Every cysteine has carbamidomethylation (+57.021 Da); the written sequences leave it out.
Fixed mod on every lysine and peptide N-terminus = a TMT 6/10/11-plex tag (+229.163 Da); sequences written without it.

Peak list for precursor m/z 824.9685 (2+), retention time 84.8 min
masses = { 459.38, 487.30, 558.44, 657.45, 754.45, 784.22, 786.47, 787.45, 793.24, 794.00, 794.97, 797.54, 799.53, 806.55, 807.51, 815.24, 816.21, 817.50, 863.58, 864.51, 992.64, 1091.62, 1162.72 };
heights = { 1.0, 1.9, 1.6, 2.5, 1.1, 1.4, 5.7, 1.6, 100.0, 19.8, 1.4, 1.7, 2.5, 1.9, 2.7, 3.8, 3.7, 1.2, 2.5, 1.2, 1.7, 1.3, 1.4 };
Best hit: SGLAVEPFM[Oxidation]AILR, probability 90%
Formula: C72[13C]4H126N17[15N]O20S | Monoisotopic mass: 1647.9221 Da | Precursor mass error: +0.2 ppm | Matched intensity: 10% | Bonds covered: 3 of 12 | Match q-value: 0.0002 | Observed mass: 1647.922 Da
Fragment assignments:
459.38,a3
558.44,b4
657.45,b5
786.47,b6
787.45,b6 iso1
863.58,y7
864.51,y7 iso1

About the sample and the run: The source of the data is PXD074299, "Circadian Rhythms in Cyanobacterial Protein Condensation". Derived from Synechococcus elongatus PCC 7942 = FACHB-805. Recorded for this sample: strain: PCC 7942; time: dusk; extract: insoluble pellet fraction. The digestion used trypsin. Instrument: Orbitrap Fusion Lumos, CID. Fragment tolerance: 0.5 m/z.